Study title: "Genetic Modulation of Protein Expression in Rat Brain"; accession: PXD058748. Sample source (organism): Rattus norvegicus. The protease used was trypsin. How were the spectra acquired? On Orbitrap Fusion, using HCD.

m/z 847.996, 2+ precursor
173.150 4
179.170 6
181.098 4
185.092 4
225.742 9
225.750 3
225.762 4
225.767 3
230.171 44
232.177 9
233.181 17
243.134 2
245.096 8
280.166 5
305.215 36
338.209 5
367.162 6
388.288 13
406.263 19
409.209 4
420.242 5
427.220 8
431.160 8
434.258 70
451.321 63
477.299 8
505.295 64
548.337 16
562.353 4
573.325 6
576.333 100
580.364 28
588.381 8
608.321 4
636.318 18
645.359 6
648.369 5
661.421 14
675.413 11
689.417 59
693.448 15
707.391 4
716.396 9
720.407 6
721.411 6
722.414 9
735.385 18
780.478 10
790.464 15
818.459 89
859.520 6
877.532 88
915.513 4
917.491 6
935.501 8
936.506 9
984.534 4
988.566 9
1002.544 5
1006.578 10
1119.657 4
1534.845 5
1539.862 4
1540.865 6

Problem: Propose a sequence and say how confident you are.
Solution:
1. [+304.2071]-EAALEPSLEK[+304.2071]: 99%

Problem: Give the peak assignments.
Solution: internal PS 185.092, internal LE 243.134, whole tag 305.215, a1 406.263, internal LEPS 427.220, b1 434.258, y1 451.321, a2 477.299, b2 505.295, a3 548.337, y2-H2O 562.353, b3 576.333, y2 580.364, a4 661.421, b4 689.417, y3 693.448, y4 780.478, a5 790.464, b5 818.459, y5-H2O 859.520, y5 877.532, b6 915.513, b7-H2O 984.534, y6-H2O 988.566, b7 1002.544, y6 1006.578, y7 1119.657

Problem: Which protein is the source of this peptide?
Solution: Growth hormone-inducible transmembrane protein (Ghitm, Q5XIA8), residues 65 to 74.

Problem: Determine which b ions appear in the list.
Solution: b1, b2, b3, b4, b5, b6 and b7.

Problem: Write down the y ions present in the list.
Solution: y1, y2, y3, y4, y5, y6 and y7.

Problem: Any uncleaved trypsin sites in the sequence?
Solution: Count: 0.